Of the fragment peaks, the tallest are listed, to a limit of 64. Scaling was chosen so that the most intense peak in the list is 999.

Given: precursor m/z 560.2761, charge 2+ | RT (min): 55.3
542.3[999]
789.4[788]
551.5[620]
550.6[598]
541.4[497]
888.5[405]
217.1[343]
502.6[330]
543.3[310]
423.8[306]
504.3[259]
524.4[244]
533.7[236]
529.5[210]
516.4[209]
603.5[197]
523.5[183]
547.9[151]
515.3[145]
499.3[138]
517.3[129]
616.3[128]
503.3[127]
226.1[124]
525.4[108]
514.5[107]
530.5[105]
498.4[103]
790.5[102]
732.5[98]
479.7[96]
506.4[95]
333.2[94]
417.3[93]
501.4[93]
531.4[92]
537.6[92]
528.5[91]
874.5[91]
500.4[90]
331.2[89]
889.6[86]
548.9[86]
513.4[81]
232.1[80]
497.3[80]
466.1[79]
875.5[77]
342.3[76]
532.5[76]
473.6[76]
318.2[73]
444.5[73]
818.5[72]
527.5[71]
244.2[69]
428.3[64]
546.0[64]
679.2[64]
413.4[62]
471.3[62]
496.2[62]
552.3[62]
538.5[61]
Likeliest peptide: GC[+71.0371]VGEVSVNGK (prob. 0.70)
Precursor neutral mass: 1118.538 Da
Peak annotations:
542.3[999] n/a
789.4[788] y8
551.5[620] prec-H2O²⁺
550.6[598] n/a
541.4[497] n/a
888.5[405] y9
217.1[343] n/a
502.6[330] n/a
543.3[310] n/a
423.8[306] n/a
504.3[259] y5
524.4[244] n/a
533.7[236] n/a
529.5[210] n/a
516.4[209] n/a
603.5[197] y6
523.5[183] n/a
547.9[151] n/a
515.3[145] n/a
499.3[138] b5-H2O
517.3[129] n/a
616.3[128] b6
503.3[127] n/a
226.1[124] n/a
525.4[108] n/a
514.5[107] n/a
530.5[105] n/a
498.4[103] n/a
790.5[102] y8+i
732.5[98] y7
479.7[96] n/a
506.4[95] n/a
333.2[94] n/a
417.3[93] y4
501.4[93] n/a
531.4[92] n/a
537.6[92] n/a
528.5[91] n/a
874.5[91] n/a
500.4[90] n/a
331.2[89] b3
889.6[86] y9+i
548.9[86] n/a
513.4[81] n/a
232.1[80] b2
497.3[80] n/a
466.1[79] n/a
875.5[77] n/a
342.3[76] n/a
532.5[76] n/a
473.6[76] n/a
318.2[73] y3
444.5[73] n/a
818.5[72] n/a
527.5[71] n/a
244.2[69] n/a
428.3[64] n/a
546.0[64] n/a
679.2[64] n/a
413.4[62] n/a
471.3[62] n/a
496.2[62] n/a
552.3[62] n/a
538.5[61] n/a

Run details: The sample under study is from Homo sapiens. The sample: material: carotid atherosclerotic plaque tissue; clinical group: carotid atherosclerosis; method: SDS-PAGE in-gel tryptic digest, label-free LC-MS/MS; fraction: gel band 3. Enzyme used for proteolysis: trypsin. Fragmentation = CID. MS2 resolution: low (0.5 m/z tolerance).